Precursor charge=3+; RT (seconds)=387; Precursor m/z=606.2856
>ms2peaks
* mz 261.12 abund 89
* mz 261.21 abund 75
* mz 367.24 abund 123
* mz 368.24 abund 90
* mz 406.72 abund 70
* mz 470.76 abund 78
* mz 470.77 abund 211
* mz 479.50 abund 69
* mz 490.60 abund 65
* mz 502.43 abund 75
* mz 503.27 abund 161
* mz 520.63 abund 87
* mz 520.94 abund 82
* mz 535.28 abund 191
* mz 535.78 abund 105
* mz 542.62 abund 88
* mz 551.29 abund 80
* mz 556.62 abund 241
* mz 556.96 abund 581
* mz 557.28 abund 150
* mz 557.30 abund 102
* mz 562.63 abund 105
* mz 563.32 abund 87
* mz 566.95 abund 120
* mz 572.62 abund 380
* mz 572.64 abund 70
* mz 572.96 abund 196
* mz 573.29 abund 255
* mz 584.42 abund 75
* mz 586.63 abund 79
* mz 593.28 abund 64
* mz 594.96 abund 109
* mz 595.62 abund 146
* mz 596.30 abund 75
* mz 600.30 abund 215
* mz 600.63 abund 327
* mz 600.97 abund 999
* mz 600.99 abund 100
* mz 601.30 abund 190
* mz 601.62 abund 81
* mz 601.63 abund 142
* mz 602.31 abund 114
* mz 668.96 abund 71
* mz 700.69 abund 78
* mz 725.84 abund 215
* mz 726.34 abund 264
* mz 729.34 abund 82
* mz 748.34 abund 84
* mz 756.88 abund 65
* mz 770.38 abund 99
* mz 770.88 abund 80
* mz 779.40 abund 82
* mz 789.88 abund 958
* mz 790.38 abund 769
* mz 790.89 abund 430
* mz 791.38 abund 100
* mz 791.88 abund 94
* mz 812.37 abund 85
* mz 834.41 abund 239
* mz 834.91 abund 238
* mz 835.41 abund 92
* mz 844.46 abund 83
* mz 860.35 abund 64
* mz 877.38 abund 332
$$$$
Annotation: y6 748.34 | y7 877.38 | y8(2+) 503.27 | y13(2+) 789.88 | y14(3+) 572.62 | b3 367.24 | b7 812.37 | b7(2+) 406.72 | b8(2+) 470.77 | b9(2+) 535.28 | b13(2+) 770.38 | b14(2+) 834.41 | b14(3+) 556.96 | y2-NH3 261.12 | y7-NH3 860.35 | y12(2+) or b12-H2O(2+) 725.84 | precursor-H2O(3+) 600.63
Peptide: THKMEANKENREAQM (confident, 99%)
PTMs: none
Molecular formula: C72H121N25O26S2
Monoisotopic mass: 1815.8356 Da
Matched intensity: 37%
Cleavages seen: 8 of 14
Source protein: Stathmin (STMN1, P16949)
Protein positions: 102-116
Taxon: Homo sapiens
Measured neutral mass: 1815.835 Da
Termini: one end was not made by the enzyme
Order not shown by the fragments: M4-N7, N10-A13

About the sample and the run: The sample analysed here came from Homo sapiens. The peptides come from proteins digested with chymotrypsin. The measurements were made on timsTOF Pro 2. MS2 resolution: low (0.5 m/z tolerance).